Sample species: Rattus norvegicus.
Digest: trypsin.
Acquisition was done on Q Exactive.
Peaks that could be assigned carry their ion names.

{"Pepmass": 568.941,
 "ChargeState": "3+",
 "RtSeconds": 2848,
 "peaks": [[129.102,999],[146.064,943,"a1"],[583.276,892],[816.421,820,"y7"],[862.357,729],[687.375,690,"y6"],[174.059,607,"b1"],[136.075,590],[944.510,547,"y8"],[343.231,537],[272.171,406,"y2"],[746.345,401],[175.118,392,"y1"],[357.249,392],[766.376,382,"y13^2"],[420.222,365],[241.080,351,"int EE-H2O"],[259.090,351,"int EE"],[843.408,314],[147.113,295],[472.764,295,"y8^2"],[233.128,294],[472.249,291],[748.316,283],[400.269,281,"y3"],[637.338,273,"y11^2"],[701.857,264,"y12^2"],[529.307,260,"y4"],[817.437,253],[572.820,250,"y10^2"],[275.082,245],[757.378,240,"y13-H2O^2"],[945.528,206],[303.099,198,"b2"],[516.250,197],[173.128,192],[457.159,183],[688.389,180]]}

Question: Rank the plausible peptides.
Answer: [Acetyl]-MEEESIKEGTEKPR, probability 0.99

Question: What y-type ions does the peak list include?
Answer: y1, y2, y3, y4, y6, y7, y8, y10, y11, y12 and y13.

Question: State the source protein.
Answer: Pleckstrin homology domain containing O2 (Plekho2, D3Z9K4), residues 1 to 14 (not unique: other genes encoding it, 1).